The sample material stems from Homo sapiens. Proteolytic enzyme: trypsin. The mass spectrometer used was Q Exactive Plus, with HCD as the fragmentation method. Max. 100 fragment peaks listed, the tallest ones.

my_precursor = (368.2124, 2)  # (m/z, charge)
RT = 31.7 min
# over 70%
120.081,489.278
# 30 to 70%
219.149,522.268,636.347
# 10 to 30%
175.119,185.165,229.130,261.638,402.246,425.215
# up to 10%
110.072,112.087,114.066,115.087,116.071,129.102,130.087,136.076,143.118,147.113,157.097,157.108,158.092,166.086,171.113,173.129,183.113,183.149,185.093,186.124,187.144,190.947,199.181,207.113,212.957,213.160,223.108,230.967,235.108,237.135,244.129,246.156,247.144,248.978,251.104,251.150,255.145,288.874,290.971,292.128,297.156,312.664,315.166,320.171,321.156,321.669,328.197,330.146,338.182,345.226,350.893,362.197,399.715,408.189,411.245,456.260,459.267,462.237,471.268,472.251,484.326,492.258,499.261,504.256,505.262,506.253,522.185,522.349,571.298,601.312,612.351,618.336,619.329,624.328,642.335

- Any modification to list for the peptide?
  No, nothing to report.

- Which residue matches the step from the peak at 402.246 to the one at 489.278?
  They sit 87.032 apart, and that matches serine (S) (residue mass 87.032).

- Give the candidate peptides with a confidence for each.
  * VFSGVAR	near certain

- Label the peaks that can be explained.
  489.28	y5
120.08	immonium F
219.15	a2
636.35	y6
175.12	y1
402.25	y4
129.10	int. GV-CO
244.13	int. SGV
618.34	y6-H2O
247.14	b2
158.09	y1-NH3
471.27	y5-H2O
246.16	y2
157.10	int. GV
315.17	int. SGVA
235.11	int. FS
112.09	immonium R-NH3
345.23	y3
171.11	int. VA
207.11	int. FS-CO
143.12	int. VA-CO
328.20	y3-NH3
157.11	y1-H2O
292.13	int. FSG

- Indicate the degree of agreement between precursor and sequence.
  Calculation gives m/z 368.2110, hence an error of +3.7 ppm.

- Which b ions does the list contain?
  b2.

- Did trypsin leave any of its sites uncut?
  No missed sites.